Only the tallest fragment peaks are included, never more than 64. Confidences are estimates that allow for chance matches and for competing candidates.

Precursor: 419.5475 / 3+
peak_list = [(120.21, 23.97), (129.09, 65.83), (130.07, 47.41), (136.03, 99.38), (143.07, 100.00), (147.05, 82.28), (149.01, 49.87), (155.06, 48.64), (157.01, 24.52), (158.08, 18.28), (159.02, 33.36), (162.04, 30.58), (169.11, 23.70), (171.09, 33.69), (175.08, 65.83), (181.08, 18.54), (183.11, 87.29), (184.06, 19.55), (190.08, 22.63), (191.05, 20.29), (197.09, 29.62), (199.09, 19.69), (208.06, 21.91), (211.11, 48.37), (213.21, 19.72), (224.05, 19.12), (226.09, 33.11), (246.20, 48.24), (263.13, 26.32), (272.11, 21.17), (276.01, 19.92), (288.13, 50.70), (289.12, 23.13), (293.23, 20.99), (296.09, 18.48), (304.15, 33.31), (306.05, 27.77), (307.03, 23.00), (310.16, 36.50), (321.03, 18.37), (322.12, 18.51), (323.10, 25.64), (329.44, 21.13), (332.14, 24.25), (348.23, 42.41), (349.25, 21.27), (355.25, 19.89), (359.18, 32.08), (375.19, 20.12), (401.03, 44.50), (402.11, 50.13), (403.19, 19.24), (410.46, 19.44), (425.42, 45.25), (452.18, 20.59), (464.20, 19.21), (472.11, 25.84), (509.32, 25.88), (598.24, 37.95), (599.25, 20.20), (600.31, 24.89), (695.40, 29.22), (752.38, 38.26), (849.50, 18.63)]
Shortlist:
* VPLPGPGS[Phospho]PEVK (0.99)
Modified residues: phosphorylation on S8
Precursor error: -0.5 ppm
Explained intensity: 22%
Cleavages seen: 7 of 11
From protein: Caskin-1 (Caskin1, Q6P9K8)
Protein positions: 1252-1263
Residues the ladder does not order: V1-P2, P4-G5, P6-S8
Peak identities:
| m/z | ion |
|---|---|
| 129.09 | y1-H2O |
| 147.05 | y1 |
| 169.11 | a2 |
| 197.09 | b2 |
| 246.20 | y2 |
| 310.16 | b3 |
| 375.19 | y3 |
| 425.42 | y9-H3PO4^2 or y8^2 |
| 464.20 | b5 |
| 472.11 | y4 |
| 600.31 | b7-H2O |
| 695.40 | y7-H3PO4 |
| 849.50 | y9-H3PO4 |

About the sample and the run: The analysed material came from Mus musculus. Run on Orbitrap Fusion Lumos. The fragment scans are low resolution (about ±0.5 m/z).